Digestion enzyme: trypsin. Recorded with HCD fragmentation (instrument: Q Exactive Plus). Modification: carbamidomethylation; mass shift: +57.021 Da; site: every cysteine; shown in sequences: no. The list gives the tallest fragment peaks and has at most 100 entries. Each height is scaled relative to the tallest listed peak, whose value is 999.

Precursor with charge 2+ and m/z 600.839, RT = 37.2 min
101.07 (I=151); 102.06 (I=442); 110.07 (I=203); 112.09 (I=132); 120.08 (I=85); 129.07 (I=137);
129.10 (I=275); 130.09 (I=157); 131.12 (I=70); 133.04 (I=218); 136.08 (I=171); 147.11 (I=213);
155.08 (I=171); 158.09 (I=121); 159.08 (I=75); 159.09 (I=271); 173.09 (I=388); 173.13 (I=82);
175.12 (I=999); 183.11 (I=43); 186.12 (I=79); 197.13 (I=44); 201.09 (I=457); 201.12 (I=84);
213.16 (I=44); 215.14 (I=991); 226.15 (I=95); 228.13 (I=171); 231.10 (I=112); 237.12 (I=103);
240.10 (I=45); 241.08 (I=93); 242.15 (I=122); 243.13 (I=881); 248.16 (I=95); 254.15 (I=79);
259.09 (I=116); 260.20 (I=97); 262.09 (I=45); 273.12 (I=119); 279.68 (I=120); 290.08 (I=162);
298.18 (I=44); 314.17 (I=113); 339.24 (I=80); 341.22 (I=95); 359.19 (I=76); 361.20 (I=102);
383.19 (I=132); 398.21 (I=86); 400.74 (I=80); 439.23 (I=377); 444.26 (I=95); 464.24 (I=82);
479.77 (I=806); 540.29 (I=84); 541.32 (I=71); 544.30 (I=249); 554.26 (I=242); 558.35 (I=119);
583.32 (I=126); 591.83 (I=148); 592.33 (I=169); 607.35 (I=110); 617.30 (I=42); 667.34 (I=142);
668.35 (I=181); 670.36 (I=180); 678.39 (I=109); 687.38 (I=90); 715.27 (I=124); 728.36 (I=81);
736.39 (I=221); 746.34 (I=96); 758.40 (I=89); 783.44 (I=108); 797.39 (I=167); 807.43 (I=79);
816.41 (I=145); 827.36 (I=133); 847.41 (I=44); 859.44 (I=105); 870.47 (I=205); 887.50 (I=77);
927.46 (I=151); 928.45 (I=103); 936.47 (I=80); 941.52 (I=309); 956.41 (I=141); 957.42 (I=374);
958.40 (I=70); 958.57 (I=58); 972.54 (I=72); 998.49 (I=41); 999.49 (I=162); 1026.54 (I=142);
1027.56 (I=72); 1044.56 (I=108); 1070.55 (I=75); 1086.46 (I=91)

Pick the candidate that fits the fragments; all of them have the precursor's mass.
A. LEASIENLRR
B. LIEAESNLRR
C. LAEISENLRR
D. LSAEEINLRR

The peptide is LEASIENLRR (A). Matched b and y ions: 11 for A, 5 for B, 9 for C and 7 for D.

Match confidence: very high, 99%
Ion assignments: E immonium = 102.06; R-NH3 immonium = 112.09; y1-NH3 = 158.09; y1 = 175.12; a2 = 215.14; b2 = 243.13; b3 = 314.17; b4-H2O = 383.19; y6²⁺ = 400.74; y7²⁺ = 444.26; y8²⁺ = 479.77; y4-NH3 = 541.32; y9²⁺ = 544.30; y4 = 558.35; prec-H2O²⁺ = 591.83; prec-NH3²⁺ = 592.33; y5-NH3 = 670.36; y5 = 687.38; y6-NH3 = 783.44; y7 = 887.50; y8-NH3 = 941.52; b9 = 1026.54; y9-NH3 = 1070.55